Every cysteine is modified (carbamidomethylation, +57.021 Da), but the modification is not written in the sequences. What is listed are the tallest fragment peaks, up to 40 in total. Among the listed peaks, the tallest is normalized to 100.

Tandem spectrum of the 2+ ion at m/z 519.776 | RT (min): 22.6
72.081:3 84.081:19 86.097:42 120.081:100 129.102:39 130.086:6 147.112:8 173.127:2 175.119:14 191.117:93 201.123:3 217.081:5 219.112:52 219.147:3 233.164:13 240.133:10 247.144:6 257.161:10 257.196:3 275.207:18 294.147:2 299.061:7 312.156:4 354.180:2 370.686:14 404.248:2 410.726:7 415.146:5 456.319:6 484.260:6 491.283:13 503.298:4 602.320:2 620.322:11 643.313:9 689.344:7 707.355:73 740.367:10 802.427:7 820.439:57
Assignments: y1 at 147.112 | y2 at 275.207 | y3 at 404.248 | y4 at 491.283 | y5 at 620.322 | y6 at 707.355 | y6^2+ at 354.180 | y7 at 820.439 | y7^2+ at 410.726 | y8^2+ at 484.260 | b2 at 219.112 | y1-H2O at 129.102 | y1-NH3 at 130.086 | y2-H2O at 257.196 | y5-H2O at 602.320 | y6-H2O at 689.344 | y7-H2O at 802.427 | a2 at 191.117 | int(LS-CO) at 173.127 | int(LS) at 201.123 | int(SE) at 217.081 | K-NH3 immonium at 84.081 | L/I immonium at 86.097 | F immonium at 120.081
Sequence: AFLSESEKK - very strong
Explained intensity: 83%
Bonds covered: 8 of 8
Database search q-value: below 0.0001
Neutral mass: 1037.537 Da
Order not shown by the fragments: none

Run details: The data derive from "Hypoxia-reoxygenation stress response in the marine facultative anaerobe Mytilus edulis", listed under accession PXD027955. This sample is of Mytilus edulis origin. The sample: material: digestive gland mitochondria; extract: phosphoprotein enrichment; treatment: hypoxia-reoxygenation (10 min anoxia, 15 min reoxygenation). The enzyme used for digestion was trypsin. The mass spectrometer used for acquisition was Q Exactive.